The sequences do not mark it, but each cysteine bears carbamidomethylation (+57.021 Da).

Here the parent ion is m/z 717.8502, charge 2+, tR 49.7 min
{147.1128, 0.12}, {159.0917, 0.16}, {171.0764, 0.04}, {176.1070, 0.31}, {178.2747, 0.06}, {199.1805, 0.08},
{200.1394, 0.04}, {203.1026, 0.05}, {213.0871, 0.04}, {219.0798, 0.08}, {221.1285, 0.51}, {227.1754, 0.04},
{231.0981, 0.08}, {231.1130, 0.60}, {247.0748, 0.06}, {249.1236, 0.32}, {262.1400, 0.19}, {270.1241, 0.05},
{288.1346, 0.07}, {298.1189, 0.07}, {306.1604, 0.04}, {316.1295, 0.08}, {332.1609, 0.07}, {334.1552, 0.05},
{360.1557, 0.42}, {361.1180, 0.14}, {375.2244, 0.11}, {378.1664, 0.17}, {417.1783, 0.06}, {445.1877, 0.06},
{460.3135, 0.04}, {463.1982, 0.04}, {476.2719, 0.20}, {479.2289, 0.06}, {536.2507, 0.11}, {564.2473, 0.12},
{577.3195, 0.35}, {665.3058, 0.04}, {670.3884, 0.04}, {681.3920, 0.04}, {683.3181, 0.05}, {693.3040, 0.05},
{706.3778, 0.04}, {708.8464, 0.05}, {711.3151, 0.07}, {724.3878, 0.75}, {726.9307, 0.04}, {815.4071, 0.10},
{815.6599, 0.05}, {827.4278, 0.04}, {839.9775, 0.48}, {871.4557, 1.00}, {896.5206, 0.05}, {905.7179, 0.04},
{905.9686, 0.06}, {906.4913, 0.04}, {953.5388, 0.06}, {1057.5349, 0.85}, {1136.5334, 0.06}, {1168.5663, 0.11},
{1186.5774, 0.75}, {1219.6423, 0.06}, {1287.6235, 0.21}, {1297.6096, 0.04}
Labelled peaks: 147.1128 y1 +K | 262.1400 y2 +D | 375.2244 y3 +I | 476.2719 y4 +T | 577.3195 y5 +T | 724.3878 y6 +F | 871.4557 y7 +F | 1057.5349 y8 +W | 1186.5774 y9 +E | 1287.6235 y10 +T | 249.1236 b2 +FT | 378.1664 b3 +E | 564.2473 b4 +W | 711.3151 b5 +F | 706.3778 y6-H2O | 1168.5663 y9-H2O | 231.1130 b2-H2O | 360.1557 b3-H2O | 693.3040 b5-H2O | 221.1285 a2 | 536.2507 a4 | 683.3181 a5 | 708.8464 p-H2O++ | 203.1026 int TT | 213.0871 int TE-H2O | 231.0981 int TE | 288.1346 int EW-CO | 298.1189 int EW-H2O | 306.1604 int WF-CO | 316.1295 int EW | 334.1552 int WF | 417.1783 int TEW | 445.1877 int EWF-H2O | 463.1982 int EWF | 159.0917 W immonium
Candidate: FTEWFFTTIDK
Conf.: 0.99
Elemental formula: C71H95N13O19
Error: -0.6 ppm
Matched intensity: 77%
Bonds covered: 10 of 10
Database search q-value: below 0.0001
Protein: Signal-induced proliferation-associated 1-like protein 2 (SIPA1L2, Q9P2F8)
Location: 1710-1720
Organism: Homo sapiens
Measured neutral mass: 1433.686 Da

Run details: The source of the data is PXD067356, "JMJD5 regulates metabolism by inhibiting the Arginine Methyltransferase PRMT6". Organisms in this study: Homo sapiens and Mus musculus. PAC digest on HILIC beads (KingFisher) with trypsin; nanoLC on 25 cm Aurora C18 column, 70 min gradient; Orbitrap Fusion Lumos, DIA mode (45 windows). Sample details: genotype: JMJD5 catalytically dead mutant. Digestion of the proteins employed trypsin. Precursors were fragmented using HCD; instrument: Orbitrap Fusion Lumos.